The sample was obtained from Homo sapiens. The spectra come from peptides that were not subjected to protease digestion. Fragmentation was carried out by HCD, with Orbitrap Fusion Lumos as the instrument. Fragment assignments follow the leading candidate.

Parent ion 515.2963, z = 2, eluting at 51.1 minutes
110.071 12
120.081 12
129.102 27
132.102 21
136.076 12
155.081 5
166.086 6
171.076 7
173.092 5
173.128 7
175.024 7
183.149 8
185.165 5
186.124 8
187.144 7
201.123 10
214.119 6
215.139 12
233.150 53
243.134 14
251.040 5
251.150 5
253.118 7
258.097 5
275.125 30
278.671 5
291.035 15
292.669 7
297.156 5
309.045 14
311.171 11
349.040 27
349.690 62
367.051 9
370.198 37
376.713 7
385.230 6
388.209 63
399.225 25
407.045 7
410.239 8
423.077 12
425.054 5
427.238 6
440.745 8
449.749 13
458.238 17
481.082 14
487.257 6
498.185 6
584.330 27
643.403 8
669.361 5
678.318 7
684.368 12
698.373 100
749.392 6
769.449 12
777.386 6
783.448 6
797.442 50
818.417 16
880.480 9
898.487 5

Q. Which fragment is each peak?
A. 132.102 = y1 | 233.150 = y2 | 275.125 = b2 | 388.209 = b3 | 243.134 = b4 2+ | 584.330 = b5 | 292.669 = b5 2+ | 698.373 = b6 | 349.690 = b6 2+ | 797.442 = b7 | 399.225 = b7 2+ | 898.487 = b8 | 449.749 = b8 2+ | 215.139 = y2-H2O | 370.198 = b3-H2O | 880.480 = b8-H2O | 440.745 = b8-H2O 2+ | 769.449 = a7 | 173.128 = internal-VT-CO | 186.124 = internal-VN-CO | 201.123 = internal-VT | 214.119 = internal-VN | 251.150 = internal-HI | 311.171 = internal-PVN | 410.239 = internal-PVNV | 110.071 = imm(H)

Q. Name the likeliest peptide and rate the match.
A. {"HHIPVNVTL": "near certain, 99%"}

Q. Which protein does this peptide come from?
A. Adhesion G protein-coupled receptor A3 (ADGRA3, Q8IWK6), residues 682 to 690.

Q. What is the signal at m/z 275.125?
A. The peak at m/z 275.125 is b2: the first 2 residues (HH), charge 1+.